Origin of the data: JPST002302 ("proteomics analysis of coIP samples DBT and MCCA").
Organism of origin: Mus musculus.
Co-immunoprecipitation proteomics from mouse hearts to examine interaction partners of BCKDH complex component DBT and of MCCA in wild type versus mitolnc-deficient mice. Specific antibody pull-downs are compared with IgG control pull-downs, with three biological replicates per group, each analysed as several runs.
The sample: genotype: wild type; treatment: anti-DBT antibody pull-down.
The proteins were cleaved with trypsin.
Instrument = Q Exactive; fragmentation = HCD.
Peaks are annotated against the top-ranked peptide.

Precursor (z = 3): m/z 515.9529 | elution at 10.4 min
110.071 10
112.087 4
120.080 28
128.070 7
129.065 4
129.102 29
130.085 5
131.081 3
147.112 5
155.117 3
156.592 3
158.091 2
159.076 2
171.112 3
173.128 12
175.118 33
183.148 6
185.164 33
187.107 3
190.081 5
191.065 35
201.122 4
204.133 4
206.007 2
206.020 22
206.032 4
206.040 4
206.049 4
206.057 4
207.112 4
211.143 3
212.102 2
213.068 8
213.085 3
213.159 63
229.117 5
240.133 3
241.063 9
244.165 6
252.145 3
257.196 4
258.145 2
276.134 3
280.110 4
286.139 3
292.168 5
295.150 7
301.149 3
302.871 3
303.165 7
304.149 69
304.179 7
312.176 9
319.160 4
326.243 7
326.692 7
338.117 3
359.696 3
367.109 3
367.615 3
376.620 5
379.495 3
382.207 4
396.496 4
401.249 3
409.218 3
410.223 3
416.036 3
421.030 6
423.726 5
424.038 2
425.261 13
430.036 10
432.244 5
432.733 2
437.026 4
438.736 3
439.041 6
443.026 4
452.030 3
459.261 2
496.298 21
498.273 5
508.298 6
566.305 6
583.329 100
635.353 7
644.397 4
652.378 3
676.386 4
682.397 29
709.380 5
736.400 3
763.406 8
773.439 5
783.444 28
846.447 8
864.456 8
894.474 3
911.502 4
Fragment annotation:
y(1): 175.118
y(2): 312.176
y(2)²⁺: 156.592
y(3): 425.261
y(4): 496.298
y(5): 583.329
y(5)²⁺: 292.168
y(6): 682.397
y(7): 783.444
y(8): 911.502
y(13)²⁺: 709.380
b(2): 257.196
b(2)²⁺: 129.102
b(4): 401.249
b(6): 635.353
b(7): 763.406
b(7)²⁺: 382.207
b(8): 864.456
b(8)²⁺: 432.733
y(1)-NH3: 158.091
y(2)-NH3: 295.150
y(5)-NH3: 566.305
y(8)-NH3: 894.474
b(8)-H2O: 846.447
b(8)-H2O²⁺: 423.726
SA-CO internal: 131.081
SA internal: 159.076
TV-CO internal: 173.128
VS internal: 187.107
TV internal: 201.122
VSA-H2O internal: 240.133
VSA internal: 258.145
FQ internal: 276.134
SALH internal: 409.218
imm H: 110.071
imm R-NH3: 112.087
imm F: 120.080
Top candidate: KKGSSFQTVSALHR [99%]
PTMs: none | Formula: C67H112N22O20 | Calculated mass: 1544.8423 Da | Order not fixed by the main ion series: G3-S4, S5-F6